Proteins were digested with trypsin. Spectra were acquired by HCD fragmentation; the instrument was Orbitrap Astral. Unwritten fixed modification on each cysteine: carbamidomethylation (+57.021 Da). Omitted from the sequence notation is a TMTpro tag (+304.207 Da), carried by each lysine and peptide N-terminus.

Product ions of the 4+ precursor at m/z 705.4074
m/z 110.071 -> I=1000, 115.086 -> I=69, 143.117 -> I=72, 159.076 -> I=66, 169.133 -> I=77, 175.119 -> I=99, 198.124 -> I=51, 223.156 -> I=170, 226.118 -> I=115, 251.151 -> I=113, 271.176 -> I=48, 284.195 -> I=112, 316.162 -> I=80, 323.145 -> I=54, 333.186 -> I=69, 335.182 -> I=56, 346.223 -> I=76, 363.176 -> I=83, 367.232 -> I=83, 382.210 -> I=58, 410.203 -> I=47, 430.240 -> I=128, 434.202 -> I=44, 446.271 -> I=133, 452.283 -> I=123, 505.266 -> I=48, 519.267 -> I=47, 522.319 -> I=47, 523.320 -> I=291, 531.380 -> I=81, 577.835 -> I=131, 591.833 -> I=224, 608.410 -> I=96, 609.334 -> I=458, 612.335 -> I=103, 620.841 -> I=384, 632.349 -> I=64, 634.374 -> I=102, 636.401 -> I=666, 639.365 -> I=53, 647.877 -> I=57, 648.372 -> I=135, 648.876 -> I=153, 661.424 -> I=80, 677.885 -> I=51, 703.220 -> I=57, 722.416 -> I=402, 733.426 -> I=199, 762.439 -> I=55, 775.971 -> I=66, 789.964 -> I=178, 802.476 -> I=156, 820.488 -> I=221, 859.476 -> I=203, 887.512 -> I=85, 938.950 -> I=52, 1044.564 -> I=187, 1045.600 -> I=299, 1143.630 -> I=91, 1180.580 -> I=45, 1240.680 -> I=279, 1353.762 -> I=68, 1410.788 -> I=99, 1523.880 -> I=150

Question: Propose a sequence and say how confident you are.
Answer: FALPSPQHILGLPVGQHIYLSAR (prob. 99%)

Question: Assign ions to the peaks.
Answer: [(175.12, "y1 +R"), (333.19, "y3 +SA"), (446.27, "y4 +L"), (609.33, "y5 +Y"), (722.42, "y6 +I"), (859.48, "y7 +H"), (430.24, "y7^2"), (1044.56, "y9 +GQ"), (1143.63, "y10 +V"), (1240.68, "y11 +P"), (620.84, "y11^2"), (1353.76, "y12 +L"), (1410.79, "y13 +G"), (1523.88, "y14 +L"), (762.44, "y14^2"), (887.51, "y16^2 +HI"), (452.28, "b1 +F"), (523.32, "b2 +A"), (636.40, "b3 +L"), (820.49, "b5 +PS"), (1045.60, "b7 +PQ"), (591.83, "b8^2 +H"), (648.37, "b9^2 +I"), (733.43, "b11^2 +LG"), (789.96, "b12^2 +L"), (316.16, "y3-NH3"), (612.34, "y11-NH3^2"), (802.48, "b5-H2O"), (639.37, "b9-H2O^2"), (608.41, "a3"), (159.08, "internal-SA"), (198.12, "internal-PQ-CO"), (223.16, "internal-HI-CO"), (226.12, "internal-PQ"), (251.15, "internal-HI"), (284.20, "internal-ILG"), (323.15, "internal-GQH"), (363.18, "internal-PQH"), (367.23, "internal-GLPV"), (382.21, "internal-PVGQ"), (410.20, "internal-PSPQ"), (519.27, "internal-PVGQH"), (632.35, "internal-PVGQHI"), (110.07, "Imm-H"), (648.88, "b9^2 M+1")]